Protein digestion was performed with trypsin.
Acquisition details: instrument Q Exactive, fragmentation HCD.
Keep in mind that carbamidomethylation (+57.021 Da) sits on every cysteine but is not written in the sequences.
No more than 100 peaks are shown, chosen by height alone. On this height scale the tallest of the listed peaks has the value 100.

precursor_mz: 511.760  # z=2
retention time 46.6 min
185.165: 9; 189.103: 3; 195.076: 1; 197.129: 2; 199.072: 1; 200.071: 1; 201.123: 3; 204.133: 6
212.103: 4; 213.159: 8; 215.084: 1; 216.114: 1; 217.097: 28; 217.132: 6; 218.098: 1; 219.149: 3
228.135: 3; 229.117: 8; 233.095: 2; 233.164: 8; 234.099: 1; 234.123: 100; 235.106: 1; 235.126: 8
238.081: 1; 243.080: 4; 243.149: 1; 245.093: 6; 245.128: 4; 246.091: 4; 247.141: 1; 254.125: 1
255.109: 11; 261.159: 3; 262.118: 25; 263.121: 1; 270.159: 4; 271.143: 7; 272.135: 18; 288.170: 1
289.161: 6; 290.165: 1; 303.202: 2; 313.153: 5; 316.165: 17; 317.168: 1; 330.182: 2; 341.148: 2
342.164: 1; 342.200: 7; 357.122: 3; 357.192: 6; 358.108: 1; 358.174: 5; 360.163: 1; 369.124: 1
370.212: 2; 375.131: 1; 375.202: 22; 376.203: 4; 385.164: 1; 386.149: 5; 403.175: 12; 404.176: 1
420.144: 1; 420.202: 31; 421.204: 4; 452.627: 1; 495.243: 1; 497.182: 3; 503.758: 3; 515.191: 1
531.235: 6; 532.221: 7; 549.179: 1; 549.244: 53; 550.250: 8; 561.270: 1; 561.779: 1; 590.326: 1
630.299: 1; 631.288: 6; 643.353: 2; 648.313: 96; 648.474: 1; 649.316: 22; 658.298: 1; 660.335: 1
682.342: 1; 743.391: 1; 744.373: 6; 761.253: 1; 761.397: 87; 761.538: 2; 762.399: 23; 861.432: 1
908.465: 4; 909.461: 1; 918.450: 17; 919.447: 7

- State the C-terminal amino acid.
  R, that is, arginine.

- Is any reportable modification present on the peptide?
  None to report.

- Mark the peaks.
  * 234.123 = a2
* 648.313 = y5
* 761.397 = y6
* 549.244 = y4
* 420.202 = y3
* 262.118 = b2
* 762.399 = y6+i
* 375.202 = b3
* 649.316 = y5+i
* 272.135 = y2-NH3
* 403.175 = y3-NH3
* 185.165 = LV-CO internal
* 550.250 = y4+i
* 235.126 = a2+i
* 233.164 = FL-CO internal
* 213.159 = LV internal
* 229.117 = VE internal
* 532.221 = y4-NH3
* 342.200 = LVE internal
* 631.288 = y5-NH3
* 357.192 = b3-H2O
* 289.161 = y2
* 245.093 = b2-NH3
* 531.235 = y4-H2O
* 744.373 = y6-NH3
* 358.174 = b3-NH3
* 246.091 = MN internal
* 376.203 = b3+i
* 908.465 = y7
* 421.204 = y3+i
* 201.123 = VE-CO internal
* 261.159 = FL internal
* 357.122 = EMN-H2O internal
* 630.299 = y5-H2O
* 218.098 = MN-CO internal
* 743.391 = y6-H2O
* 263.121 = b2+i
* 404.176 = y3-NH3+i
* 909.461 = y7+i
* 375.131 = EMN internal
* 290.165 = y2+i

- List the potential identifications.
  NFLVEMNR 0.99